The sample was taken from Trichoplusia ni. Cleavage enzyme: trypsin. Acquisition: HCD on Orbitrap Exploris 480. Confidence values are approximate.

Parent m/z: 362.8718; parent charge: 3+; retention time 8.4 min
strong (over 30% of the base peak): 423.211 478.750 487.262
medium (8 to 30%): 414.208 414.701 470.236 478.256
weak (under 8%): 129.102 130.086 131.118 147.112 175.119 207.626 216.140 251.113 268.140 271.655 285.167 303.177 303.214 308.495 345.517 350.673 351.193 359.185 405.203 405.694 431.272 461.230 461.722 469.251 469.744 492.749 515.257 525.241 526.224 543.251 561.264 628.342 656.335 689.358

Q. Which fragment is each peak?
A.
147.112 → y1 +K
303.214 → y2 +R
431.272 → y3 +Q
216.140 → y3++
689.358 → y5 +EE
487.262 → y7++ +QR
656.335 → b5
129.102 → y1-H2O
130.086 → y1-NH3
207.626 → y3-NH3++
271.655 → y4-H2O++
478.256 → y7-H2O++
478.750 → y7-NH3++
628.342 → a5
285.167 → int QR
414.208 → int QRE
543.251 → int QREE

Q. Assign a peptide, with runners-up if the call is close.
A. IQREEQRK (prob. 95%)

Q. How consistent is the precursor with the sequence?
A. The deviation from the calculated m/z of 362.8720 is -0.5 ppm.